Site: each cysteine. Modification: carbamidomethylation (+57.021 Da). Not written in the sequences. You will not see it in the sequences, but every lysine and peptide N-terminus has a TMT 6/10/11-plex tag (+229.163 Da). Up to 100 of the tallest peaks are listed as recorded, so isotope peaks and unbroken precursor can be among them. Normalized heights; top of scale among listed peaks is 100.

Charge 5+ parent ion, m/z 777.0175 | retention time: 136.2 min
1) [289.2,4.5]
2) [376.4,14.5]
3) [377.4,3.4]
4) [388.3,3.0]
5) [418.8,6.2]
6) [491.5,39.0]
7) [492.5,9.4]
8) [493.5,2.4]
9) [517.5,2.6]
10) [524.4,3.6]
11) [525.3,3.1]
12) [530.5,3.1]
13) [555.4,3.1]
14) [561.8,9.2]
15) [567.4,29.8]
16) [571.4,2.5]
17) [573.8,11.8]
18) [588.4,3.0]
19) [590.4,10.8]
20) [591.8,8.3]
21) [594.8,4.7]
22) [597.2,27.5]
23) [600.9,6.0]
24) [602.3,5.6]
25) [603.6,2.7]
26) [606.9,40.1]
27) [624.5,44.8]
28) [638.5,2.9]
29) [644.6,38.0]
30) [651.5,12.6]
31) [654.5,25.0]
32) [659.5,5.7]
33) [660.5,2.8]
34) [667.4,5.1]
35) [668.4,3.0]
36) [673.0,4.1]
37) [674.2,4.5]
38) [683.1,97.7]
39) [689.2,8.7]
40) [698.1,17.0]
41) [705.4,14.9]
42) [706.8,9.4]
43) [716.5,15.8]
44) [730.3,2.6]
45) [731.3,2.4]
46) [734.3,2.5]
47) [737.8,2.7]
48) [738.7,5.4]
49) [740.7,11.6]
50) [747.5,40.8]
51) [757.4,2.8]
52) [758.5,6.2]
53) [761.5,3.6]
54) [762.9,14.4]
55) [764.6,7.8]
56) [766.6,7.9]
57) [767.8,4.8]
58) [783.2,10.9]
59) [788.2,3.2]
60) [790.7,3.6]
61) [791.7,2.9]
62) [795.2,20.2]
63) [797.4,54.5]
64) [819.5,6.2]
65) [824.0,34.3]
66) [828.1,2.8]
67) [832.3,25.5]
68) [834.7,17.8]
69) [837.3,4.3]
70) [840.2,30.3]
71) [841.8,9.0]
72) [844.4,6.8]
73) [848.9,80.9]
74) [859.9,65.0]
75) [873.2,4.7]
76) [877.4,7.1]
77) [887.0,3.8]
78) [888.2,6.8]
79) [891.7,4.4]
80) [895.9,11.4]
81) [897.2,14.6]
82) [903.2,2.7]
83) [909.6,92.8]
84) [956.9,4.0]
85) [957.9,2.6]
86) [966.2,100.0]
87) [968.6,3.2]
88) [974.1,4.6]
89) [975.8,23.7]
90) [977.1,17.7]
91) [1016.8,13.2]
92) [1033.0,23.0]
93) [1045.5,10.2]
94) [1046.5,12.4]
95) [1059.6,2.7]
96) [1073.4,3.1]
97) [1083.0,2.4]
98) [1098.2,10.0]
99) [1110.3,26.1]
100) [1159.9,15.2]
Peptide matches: {"KTFPTVN[+0.9840]PSTGEVICQVAEGDKEDVDK": "about even, 50%"}
Observed mass: 3880.051 Da
Peak assignments: 376.4 is y1 | 491.5 is y2 | 590.4 is y3 | 705.4 is y4 | 834.7 is y5 | 975.8 is y13^2 | 1033.0 is y14^2 | 624.5 is b7^2 | 716.5 is b9^2 | 859.9 is b12^2 | 909.6 is b13^2 | 966.2 is b14^2 | 1046.5 is b15^2 | 1110.3 is b16^2 | 1159.9 is b17^2 | 1098.2 is b24^3 | 377.4 is y1 isotope | 492.5 is y2 isotope

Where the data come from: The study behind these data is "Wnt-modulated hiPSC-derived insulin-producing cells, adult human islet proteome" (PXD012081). The biological source of the sample is Homo sapiens. Sample conditions: run type: fraction series; material: hiPSC-derived pancreatic endocrine cells and adult pancreatic islets (mixed in TMT pool); extract: basic pH reversed-phase peptide fraction. The sample was digested using trypsin. Mass spectrometer Orbitrap Fusion, fragmentation CID. Fragment tolerance: 0.5 m/z.